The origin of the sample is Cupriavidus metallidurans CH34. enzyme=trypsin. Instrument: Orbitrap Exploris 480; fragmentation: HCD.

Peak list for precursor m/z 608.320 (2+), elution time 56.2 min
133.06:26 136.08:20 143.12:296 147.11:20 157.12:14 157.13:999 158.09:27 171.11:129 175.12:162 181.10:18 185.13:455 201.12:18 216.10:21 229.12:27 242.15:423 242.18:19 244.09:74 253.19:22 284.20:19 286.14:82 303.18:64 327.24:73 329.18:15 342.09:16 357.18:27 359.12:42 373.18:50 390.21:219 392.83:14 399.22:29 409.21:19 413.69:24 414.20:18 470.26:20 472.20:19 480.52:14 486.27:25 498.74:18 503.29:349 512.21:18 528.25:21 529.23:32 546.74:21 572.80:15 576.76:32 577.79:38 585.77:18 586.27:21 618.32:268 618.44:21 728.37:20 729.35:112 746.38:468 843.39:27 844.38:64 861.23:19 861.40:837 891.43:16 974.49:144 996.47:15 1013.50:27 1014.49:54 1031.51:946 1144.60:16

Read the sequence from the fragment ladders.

At charge 2+, a precursor m/z of 608.320 gives a neutral mass of 1214.625 Da.

In the y series, reading runs from the C-terminus and begins at water plus a proton (19.018):
y1 175.12: +156.10 = R
y2 303.18: +128.06 = Q
y3 390.21: +87.03 = S
y4 503.29: +113.08 = L/I
y5 618.32: +115.03 = D
y6 746.38: +128.06 = Q
y7 861.40: +115.02 = D
y8 974.49: +113.09 = L/I
y9 1031.51: +57.02 = G
y10 1144.60: +113.09 = L/I
MH+ - last y ion: 71.03 = A

b series, N-terminal residue first, counted from a proton (1.007):
b2 185.13: +184.12 = a gap, perhaps A + L/I
b3 242.15: +57.02 = G
b5 470.26: +228.11 = a gap, perhaps D + L/I, or E + V, or M + P

The matching sequence is ALGLDQDLSQR, which has a calculated mass of 1214.626 Da. The mass differences alone cannot distinguish L from I.

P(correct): 0.99
Interpreted peaks: {"a(2)": 157.13, "y(9)": 1031.51, "y(7)": 861.40, "y(6)": 746.38, "b(2)": 185.13, "b(3)": 242.15, "y(4)": 503.29, "int(LG-CO)": 143.12, "y(5)": 618.32, "y(3)": 390.21, "y(1)": 175.12, "y(8)": 974.49, "int(LG)": 171.11, "y(6)-NH3": 729.35, "int(DQ)": 244.09, "y(7)-NH3": 844.38, "y(2)": 303.18, "y(3)-NH3": 373.18, "int(DQD)": 359.12, "int(LGLD)": 399.22, "int(LD)": 229.12, "y(9)-H2O": 1013.50, "y(1)-NH3": 158.09, "y(7)-H2O": 843.39, "int(LDQ)": 357.18, "y(4)-NH3": 486.27, "int(SQ)": 216.10, "b(5)": 470.26, "y(6)-H2O": 728.37, "int(LDQD)": 472.20, "int(LGL)": 284.20, "int(LS)": 201.12, "y(10)": 1144.60, "y(10)²⁺": 572.80}